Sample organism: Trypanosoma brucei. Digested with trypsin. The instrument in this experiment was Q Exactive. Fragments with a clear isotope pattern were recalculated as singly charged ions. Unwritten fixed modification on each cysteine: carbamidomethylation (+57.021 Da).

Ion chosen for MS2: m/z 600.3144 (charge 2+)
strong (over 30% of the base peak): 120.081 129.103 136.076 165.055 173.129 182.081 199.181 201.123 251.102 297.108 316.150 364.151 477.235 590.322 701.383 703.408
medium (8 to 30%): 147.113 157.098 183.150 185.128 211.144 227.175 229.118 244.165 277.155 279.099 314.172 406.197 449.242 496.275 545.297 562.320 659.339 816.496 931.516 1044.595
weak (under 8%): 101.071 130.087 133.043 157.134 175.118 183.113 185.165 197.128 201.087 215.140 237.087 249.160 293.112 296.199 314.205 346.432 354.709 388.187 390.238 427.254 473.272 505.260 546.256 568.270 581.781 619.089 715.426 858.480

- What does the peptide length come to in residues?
  10 amino acid residues.

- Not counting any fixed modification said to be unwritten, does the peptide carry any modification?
  No, none to report.

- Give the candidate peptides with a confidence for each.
  1. IAEYLISLDY - secure, 99%

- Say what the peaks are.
  Y immonium (136.076) | a2 (157.134) | y1 (182.081) | b2 (185.128) | y2-H2O (279.099) | y2 (297.108) | b3 (314.172) | int. SLD (316.150) | int. AEY (364.151) | int. EYL-H2O (388.187) | int. YLI (390.238) | int. EYL (406.197) | a4 (449.242) | b4 (477.235) | b5 (590.322) | b6 (703.408)

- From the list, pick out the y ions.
  y1 and y2.

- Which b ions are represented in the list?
  b2, b3, b4, b5 and b6.

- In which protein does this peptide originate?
  Profilin (Q26734), residues 141 to 150.

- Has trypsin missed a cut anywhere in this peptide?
  The peptide contains none.